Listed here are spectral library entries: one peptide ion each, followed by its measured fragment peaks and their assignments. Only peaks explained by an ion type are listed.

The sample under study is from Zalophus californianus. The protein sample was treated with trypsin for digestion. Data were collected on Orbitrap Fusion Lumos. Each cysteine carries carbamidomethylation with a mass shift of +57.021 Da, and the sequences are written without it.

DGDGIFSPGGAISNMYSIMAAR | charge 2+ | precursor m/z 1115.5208
173.055 5 b(2)
175.118 8 y(1)
212.103 3 PGG internal
230.077 3 GDG internal
235.107 3 FS internal
246.155 4 y(2)
283.140 10 PGGA internal
288.082 5 b(3)
297.155 5 ISN-H2O internal
315.166 5 ISN internal
317.193 7 y(3)
327.093 3 b(4)-H2O
343.161 3 GDGI internal
345.104 22 b(4)
396.225 6 PGGAI internal
430.193 18 a(5)
440.176 3 b(5)-H2O
448.232 10 y(4)
458.188 7 b(5)
483.255 3 PGGAIS internal
561.316 5 y(5)
587.249 3 b(6)-H2O
648.349 9 y(6)
674.278 3 b(7)-H2O
769.874 9 y(15)^2+
811.410 10 y(7)
942.450 8 y(8)
1056.495 8 y(9)
1143.527 35 y(10)
1256.611 15 y(11)
1327.640 6 y(12)
1384.663 9 y(13)
1441.690 12 y(14)
1521.717 6 y(15)-NH3
1538.741 100 y(15)
1625.768 27 y(16)
1772.837 17 y(17)
Chance of being right: 99%

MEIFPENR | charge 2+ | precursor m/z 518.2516
102.055 4 immonium E
104.053 7 immonium M
120.081 30 immonium F
175.120 22 y(1)
233.096 15 a(2)
261.092 24 b(2)
289.163 6 y(2)
374.176 4 b(3)
388.212 17 y(6)^2+
515.260 27 y(4)
662.329 19 y(5)
775.416 100 y(6)
904.455 5 y(7)
Chance of being right: 99%

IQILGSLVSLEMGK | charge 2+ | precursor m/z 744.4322
129.103 5 y(1)-H2O
147.113 4 y(1)
173.129 10 SL-CO internal
199.181 5 IL-CO internal
201.124 8 SL internal
204.135 8 y(2)
214.156 8 a(2)
225.124 18 b(2)-NH3
227.176 4 IL internal
242.151 100 b(2)
330.169 4 SLE internal
335.177 13 y(3)
355.236 28 b(3)
446.208 4 y(4)-H2O
464.221 11 y(4)
577.308 8 y(5)
664.338 25 y(6)
678.886 4 y(13)-H2O^2+
763.405 15 y(7)
876.491 7 y(8)
963.515 8 y(9)
1020.544 42 y(10)
1133.628 33 y(11)
1246.712 28 y(12)
Chance of being right: 99%

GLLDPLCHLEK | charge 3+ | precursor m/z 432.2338
129.102 18 y(1)-H2O
130.086 10 y(1)-NH3
143.118 100 a(2)
147.113 18 y(1)
171.113 18 b(2)
258.146 5 y(2)-H2O
276.157 4 y(2)
371.174 4 PLC internal
389.240 5 y(3)
411.181 9 LCH internal
448.737 28 y(7)^2+
508.234 6 PLCH internal
526.298 8 y(4)
540.224 6 CHLE internal
621.320 7 PLCHL internal
686.330 23 y(5)
799.413 19 y(6)
896.466 17 y(7)
Chance of being right: 99%

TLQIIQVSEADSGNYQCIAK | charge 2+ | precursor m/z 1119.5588
187.144 27 a(2)
197.129 5 b(2)-H2O
214.155 15 LQ-CO internal
215.139 25 b(2)
218.150 12 y(2)
227.175 3 II internal
228.135 4 QV internal
242.150 40 LQ internal
325.188 8 b(3)-H2O
331.235 5 y(3)
341.219 4 IQV internal
343.198 100 b(3)
355.235 22 LQI internal
428.290 9 a(4)
438.272 12 b(4)-H2O
439.261 4 b(4)-NH3
456.283 54 b(4)
491.266 29 y(4)
541.373 4 a(5)
551.359 6 b(5)-H2O
569.368 14 b(5)
602.300 8 y(5)-NH3
619.326 16 y(5)
697.428 7 b(6)
778.489 3 b(7)-H2O
782.388 18 y(6)
796.496 9 b(7)
896.432 9 y(7)
953.452 16 y(8)
1040.485 33 y(9)
1138.486 5 y(10)-NH3
1155.513 25 y(10)
1226.550 32 y(11)
1355.592 14 y(12)
1424.625 4 y(13)-H2O
1442.625 62 y(13)
1523.674 3 y(14)-H2O
1524.681 4 y(14)-NH3
1541.693 27 y(14)
1652.729 22 y(15)-NH3
1669.752 16 y(15)
1782.839 15 y(16)
1895.922 4 y(17)
Chance of being right: 99%